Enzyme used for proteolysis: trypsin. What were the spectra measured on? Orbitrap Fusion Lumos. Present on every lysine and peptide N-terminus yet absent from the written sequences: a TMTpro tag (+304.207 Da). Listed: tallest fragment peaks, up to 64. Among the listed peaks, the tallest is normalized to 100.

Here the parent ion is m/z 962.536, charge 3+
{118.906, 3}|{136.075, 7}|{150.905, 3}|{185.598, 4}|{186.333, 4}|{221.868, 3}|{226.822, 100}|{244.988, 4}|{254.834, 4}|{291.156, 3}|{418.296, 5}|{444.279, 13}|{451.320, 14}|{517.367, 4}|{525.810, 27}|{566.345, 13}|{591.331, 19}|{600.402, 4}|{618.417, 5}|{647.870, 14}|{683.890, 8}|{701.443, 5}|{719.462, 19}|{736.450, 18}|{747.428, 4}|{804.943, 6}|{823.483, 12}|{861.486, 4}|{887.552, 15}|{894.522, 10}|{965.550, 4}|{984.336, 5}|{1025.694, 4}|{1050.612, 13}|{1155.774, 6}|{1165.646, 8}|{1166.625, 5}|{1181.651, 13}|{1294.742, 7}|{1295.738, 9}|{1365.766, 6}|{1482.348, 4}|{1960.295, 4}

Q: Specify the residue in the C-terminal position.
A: It is lysine (K).

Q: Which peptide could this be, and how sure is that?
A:
* IVTTPAYMLAQNIAEAASGIDK, 99%

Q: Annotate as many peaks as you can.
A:
b4	719.462
y4	736.450
b6	887.552
y1	451.320
y2	566.345
b7	1050.612
b8	1181.651
y5	823.483
y6	894.522
b9+i	1295.738
y9	1165.646
b9	1294.742
imm. Y	136.075
b10	1365.766
b1	418.296
b3	618.417
b4-H2O	701.443
y7	965.550
b2	517.367
b3-H2O	600.402

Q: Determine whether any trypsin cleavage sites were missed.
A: The peptide contains none.